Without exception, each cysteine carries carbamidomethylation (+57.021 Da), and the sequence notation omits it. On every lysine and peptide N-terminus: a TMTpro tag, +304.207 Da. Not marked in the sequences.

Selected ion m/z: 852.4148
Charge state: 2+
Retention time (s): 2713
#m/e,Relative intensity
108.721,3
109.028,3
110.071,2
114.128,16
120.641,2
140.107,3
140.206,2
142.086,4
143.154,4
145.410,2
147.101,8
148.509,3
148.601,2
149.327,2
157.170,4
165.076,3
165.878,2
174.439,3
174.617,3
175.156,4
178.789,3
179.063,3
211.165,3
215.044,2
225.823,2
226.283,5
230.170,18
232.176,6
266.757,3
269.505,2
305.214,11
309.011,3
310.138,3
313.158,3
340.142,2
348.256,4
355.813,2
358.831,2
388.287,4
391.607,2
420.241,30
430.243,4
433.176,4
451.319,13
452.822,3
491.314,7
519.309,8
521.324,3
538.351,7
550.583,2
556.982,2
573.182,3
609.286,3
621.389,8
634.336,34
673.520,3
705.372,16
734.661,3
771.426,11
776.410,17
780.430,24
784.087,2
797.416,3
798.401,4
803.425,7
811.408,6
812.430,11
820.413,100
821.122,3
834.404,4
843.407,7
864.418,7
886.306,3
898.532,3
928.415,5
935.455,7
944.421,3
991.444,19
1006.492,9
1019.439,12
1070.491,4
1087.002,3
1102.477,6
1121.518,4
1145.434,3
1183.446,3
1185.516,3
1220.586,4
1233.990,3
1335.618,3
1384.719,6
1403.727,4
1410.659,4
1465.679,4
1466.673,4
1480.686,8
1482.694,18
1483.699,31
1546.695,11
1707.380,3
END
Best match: DVDAAY(+79.97)M(+15.99)SK
Reliability: confident, 99%
Runners-up: none close
PTMs: phosphorylation on Y6 and oxidation on M7 | Formula: C58[13C]14H117N12[15N]4O26PS | Monoisotopic mass: 1702.8134 Da | Error: +0.9 ppm | Explained intensity: 49% | Backbone bonds with an ion: 8 of 8 | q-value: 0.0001 | Source protein: Keratin, type II cytoskeletal 7 (KRT7, P08729) | Species: Homo sapiens
Peak assignments:
451.319 → y1
538.351 → y2
928.415 → y4
1070.491 → y6
1185.516 → y7
420.241 → b1
519.309 → b2
634.336 → b3
705.372 → b4
776.410 → b5
1019.439 → b6
521.324 → y2-NH3
621.389 → y3-CH4SO
864.418 → y4-CH4SO
935.455 → y5-CH4SO
1006.492 → y6-CH4SO
1121.518 → y7-CH4SO
1220.586 → y8-CH4SO
1102.477 → b7-CH4SO
491.314 → a2
991.444 → a6
803.425 → precursor-H3PO4 2+
820.413 → precursor-CH4SO 2+
843.407 → precursor-H2O 2+
305.214 → cleaved tag

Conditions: Origin (species): Homo sapiens. Tyrosine phosphoproteome profiling of tyrosine kinase-driven non-small cell lung cancer cell lines that are tolerant or sensitive to genotype-matched kinase inhibitors (MET, ALK, EGFR), comparing basal and inhibitor-treated phosphotyrosine signaling. Each run is one TMTpro multiplex combining several cell lines and treatment conditions for one driver kinase. Recorded for this sample: material: cultured cancer cells; medium: RPMI-1640 with 10% FBS; extract: phosphotyrosine peptide immunoprecipitation then Fe-NTA enrichment. The enzyme used for digestion was trypsin. MS/MS on Orbitrap Exploris 480, fragmentation by HCD.